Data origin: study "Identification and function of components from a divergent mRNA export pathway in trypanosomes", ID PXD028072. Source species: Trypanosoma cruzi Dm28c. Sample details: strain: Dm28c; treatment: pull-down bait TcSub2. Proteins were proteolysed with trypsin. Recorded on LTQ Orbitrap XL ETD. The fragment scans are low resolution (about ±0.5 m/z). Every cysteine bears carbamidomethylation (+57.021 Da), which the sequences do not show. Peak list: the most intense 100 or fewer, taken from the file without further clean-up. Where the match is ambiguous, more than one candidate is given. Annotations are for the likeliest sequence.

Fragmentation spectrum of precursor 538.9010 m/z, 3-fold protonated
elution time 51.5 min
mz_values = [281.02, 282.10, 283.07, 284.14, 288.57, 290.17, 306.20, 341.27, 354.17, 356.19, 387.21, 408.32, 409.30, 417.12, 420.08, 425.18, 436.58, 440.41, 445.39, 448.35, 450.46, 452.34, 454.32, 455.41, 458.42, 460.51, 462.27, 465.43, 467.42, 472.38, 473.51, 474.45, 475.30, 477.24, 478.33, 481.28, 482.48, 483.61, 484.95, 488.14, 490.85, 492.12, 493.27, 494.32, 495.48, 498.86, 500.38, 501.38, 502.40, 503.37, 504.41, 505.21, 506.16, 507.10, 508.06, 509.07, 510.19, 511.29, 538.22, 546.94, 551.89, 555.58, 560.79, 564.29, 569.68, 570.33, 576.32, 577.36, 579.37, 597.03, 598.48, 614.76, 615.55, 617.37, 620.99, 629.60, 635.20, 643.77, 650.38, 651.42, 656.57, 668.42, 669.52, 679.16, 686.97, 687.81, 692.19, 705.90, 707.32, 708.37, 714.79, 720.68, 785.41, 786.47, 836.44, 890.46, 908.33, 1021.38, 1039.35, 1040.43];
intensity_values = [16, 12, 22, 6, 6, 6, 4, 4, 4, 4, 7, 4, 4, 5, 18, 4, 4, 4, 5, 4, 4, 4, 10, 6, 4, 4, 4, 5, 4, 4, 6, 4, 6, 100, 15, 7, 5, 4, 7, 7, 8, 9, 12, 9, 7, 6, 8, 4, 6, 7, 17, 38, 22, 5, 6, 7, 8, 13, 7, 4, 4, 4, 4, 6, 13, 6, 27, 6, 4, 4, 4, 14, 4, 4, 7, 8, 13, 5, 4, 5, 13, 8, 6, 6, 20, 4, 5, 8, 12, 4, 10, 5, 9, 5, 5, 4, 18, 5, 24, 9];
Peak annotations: 306.20 (y2 +MR), 420.08 (y3 +N), 477.24 (y4 +G), 576.32 (y5 +V), 707.32 (y6 +M), 836.44 (y7 +E), 614.76 (y11(2+)), 714.79 (y13(2+) +AE), 387.21 (b4), 488.14 (b5 +T), 635.20 (b6 +F), 692.19 (b7 +G), 908.33 (b9 +SE), 1039.35 (b10 +M), 569.68 (b11(2+) +V), 511.29 (b10-H2O(2+)), 478.33 (y4 iso1), 577.36 (y5 iso1), 708.37 (y6 iso1), 1040.43 (b10 iso1)
First choice: ADAETFGSEMVGNMR
Conf.: almost certain, 99%
Mods: none; Chemical formula: C65H103N19O25S2; Theoretical neutral mass: 1613.6814 Da; Matched intensity: 37%; Bonds covered: 11 of 14; Protein match: Kinesin (TCDM_02002, V5BN65); Position in protein: 293-307; Observed mass: 1613.681 Da; Order not fixed by the main ion series: A1-D2, A3-E4, M14-R15